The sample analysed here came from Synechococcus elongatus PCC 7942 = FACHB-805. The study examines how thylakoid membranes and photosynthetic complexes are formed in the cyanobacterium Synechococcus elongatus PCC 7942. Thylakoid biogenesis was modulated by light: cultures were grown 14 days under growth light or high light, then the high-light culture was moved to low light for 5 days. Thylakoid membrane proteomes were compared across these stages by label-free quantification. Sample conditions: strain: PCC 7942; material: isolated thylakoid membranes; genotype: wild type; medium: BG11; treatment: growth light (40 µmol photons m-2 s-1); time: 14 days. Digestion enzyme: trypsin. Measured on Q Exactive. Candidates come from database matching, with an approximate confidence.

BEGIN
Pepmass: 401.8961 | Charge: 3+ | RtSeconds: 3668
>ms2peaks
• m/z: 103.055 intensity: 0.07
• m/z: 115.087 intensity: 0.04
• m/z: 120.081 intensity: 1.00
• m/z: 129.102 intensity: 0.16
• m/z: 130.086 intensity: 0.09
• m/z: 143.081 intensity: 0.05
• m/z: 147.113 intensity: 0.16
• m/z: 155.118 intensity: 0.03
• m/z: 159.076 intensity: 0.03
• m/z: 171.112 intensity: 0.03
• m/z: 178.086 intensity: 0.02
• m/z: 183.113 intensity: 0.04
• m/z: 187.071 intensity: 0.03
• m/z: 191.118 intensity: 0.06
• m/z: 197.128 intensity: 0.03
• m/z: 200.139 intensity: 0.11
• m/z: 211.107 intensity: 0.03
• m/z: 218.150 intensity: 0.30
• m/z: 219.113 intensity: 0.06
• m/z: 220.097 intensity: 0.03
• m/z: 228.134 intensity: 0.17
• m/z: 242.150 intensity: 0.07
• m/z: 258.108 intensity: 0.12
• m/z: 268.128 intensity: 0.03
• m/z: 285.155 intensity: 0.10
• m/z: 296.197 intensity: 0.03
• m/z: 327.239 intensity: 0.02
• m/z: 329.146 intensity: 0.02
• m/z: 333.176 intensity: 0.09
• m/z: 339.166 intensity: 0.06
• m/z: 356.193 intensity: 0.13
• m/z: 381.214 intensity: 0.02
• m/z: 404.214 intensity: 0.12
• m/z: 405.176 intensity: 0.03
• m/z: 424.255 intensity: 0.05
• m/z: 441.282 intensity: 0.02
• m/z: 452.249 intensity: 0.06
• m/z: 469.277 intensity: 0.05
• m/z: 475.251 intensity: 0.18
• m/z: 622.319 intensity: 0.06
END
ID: INLGALFAADAK [very high, 98%]
PTMs: none | Precursor error: +0.5 ppm | Intensity explained: 89% | Cleavages seen: 8 of 11 | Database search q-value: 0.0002 | Order not shown by the fragments: I1-N2, L3-A5
Ion assignments: 147.113 = y1, 218.150 = y2, 333.176 = y3, 404.214 = y4, 475.251 = y5, 622.319 = y6, 228.134 = b2, 469.277 = b5, 129.102 = y1-H2O, 130.086 = y1-NH3, 211.107 = b2-NH3, 381.214 = b4-NH3, 452.249 = b5-NH3, 200.139 = a2, 441.282 = a5, 115.087 = AA-CO internal, 143.081 = AA internal, 159.076 = AD-CO internal, 171.112 = LG internal, 187.071 = AD internal, 191.118 = FA-CO internal, 219.113 = FA internal, 242.150 = LGA internal, 258.108 = AAD internal, 285.155 = NLG internal, 329.146 = AADA internal, 356.193 = NLGA internal, 405.176 = FAAD internal, 120.081 = immonium F